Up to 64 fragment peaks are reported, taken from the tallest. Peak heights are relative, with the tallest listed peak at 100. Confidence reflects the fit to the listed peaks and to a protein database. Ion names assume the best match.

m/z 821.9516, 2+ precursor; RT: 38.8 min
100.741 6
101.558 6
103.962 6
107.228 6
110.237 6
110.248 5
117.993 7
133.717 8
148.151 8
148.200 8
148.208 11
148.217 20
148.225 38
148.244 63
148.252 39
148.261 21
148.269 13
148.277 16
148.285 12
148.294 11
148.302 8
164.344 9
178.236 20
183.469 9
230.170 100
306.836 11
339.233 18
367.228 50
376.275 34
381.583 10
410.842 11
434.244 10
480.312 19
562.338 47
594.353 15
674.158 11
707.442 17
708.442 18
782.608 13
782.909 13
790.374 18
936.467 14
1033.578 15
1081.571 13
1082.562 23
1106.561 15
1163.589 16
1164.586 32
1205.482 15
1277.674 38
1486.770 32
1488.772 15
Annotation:
y(1) +K[TMT6plex]	376.275
y(3) +GE	562.338
y(6) +VC[Carbamidomethyl]D	936.467
y(8) +GL	1106.561
y(9) +G	1163.589
b(1) +[TMT6plex]-H	367.228
b(2) +L	480.312
b(4) +GG	594.353
b(5) +L	707.442
b(8) +VC[Carbamidomethyl]D	1081.571
a(1)	339.233
cleaved tag	230.170
Best match: [TMT6plex]-HLGGLVC[Carbamidomethyl]DGEK[TMT6plex], 99%
Molecular formula: C65[13C]8H121N17[15N]2O21S | Precursor error: -1.7 ppm | Bond coverage: 7 of 10 | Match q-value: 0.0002 | Taxon: Felis catus

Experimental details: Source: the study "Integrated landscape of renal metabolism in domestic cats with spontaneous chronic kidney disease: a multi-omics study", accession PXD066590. Sampled organism(s): Felis catus. Proteins were cut into peptides with trypsin. The mass spectrometer used for acquisition was Orbitrap Fusion Lumos.